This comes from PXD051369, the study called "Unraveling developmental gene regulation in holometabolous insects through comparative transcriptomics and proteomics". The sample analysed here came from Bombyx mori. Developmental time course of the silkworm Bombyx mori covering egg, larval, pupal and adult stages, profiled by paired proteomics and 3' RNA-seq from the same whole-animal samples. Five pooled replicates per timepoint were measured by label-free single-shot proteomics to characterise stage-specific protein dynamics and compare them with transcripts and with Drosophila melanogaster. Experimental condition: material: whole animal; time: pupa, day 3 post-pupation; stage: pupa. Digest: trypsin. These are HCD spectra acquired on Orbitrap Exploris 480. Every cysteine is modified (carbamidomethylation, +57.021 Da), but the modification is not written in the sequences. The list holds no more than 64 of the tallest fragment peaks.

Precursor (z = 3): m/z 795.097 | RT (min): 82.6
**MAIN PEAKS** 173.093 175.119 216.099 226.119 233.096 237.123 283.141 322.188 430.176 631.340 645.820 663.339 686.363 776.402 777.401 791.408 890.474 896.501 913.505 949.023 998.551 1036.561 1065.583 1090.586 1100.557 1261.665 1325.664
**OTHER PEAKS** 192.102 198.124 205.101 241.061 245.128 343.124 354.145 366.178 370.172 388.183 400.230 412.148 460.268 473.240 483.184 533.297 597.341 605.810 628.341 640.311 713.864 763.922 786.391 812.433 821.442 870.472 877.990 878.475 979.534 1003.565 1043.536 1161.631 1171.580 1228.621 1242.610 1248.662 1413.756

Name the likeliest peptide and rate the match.
TASQVAALDIGYKPGVGGALQGGPR (0.99)

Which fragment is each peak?
ion	m/z
b2+	173.093
y1+	175.119
b4-H2O+	370.172
b4+	388.183
y12++	533.297
y13++	597.341
y16++	763.922
y9+	812.433
y17++	821.442
y18++	877.990
y19++	913.505
y20++	949.023
y21++	998.551
y12+	1065.583
y15+	1413.756

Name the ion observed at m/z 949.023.
m/z: 949.023 | Ion: y20++ | Description: the last 20 residues (AALDIGYKPGVGGALQGGPR), charge 2+

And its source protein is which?
NADH-ubiquinone oxidoreductase 75 kDa subunit, mitochondrial (A0A8R2AP21), residues 529 to 553.